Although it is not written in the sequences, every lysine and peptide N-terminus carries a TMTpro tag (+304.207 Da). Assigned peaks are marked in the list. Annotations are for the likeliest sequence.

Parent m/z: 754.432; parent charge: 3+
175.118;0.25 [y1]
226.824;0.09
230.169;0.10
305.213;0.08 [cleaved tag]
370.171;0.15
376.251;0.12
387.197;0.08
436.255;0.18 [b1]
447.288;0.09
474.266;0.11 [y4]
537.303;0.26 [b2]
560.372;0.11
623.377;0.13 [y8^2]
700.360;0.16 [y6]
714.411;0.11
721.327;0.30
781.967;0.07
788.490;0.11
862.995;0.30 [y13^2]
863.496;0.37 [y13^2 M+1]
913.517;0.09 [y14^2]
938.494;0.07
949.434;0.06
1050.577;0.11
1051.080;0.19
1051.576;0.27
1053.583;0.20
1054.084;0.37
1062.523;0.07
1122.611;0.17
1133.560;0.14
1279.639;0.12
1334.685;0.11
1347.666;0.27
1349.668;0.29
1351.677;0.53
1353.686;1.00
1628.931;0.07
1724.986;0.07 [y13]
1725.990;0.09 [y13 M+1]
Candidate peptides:
1) MTPPGLDKLPEAVER, probable
Elemental formula: C88[13C]14H171N21[15N]4O29S
Calculated mass: 2260.2746 Da
Backbone bonds with an ion: 6 of 14
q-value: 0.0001
Neutral mass: 2260.274 Da

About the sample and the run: Proteins were digested with trypsin. The peptides were measured on Orbitrap Fusion Lumos.